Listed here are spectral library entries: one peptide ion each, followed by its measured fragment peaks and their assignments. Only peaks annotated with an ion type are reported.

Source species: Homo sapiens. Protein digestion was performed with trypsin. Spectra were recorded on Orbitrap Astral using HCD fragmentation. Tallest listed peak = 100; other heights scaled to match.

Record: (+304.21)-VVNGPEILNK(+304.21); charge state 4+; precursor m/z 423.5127
305.214 73 intact tag
340.184 12 PEI internal
376.287 39 a1
404.283 100 b1
419.259 10 p-NH3^4
451.318 78 y1
503.352 33 b2
509.316 12 y6^2
548.334 21 y2-NH3
565.363 56 y2
594.847 12 y8^2
617.395 7 b3
656.402 12 b4-H2O
674.414 21 b4
678.446 23 y3
883.479 19 b6-NH3
900.510 14 b6
Match probability: 99%

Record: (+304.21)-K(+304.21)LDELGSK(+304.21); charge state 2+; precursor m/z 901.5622
451.323 100 y1
737.515 41 b1
850.596 62 b2
952.534 39 y6
965.642 44 b3
1065.624 14 y7
1094.671 20 b4
1179.755 17 a5
1207.751 35 b5
Match probability: 99%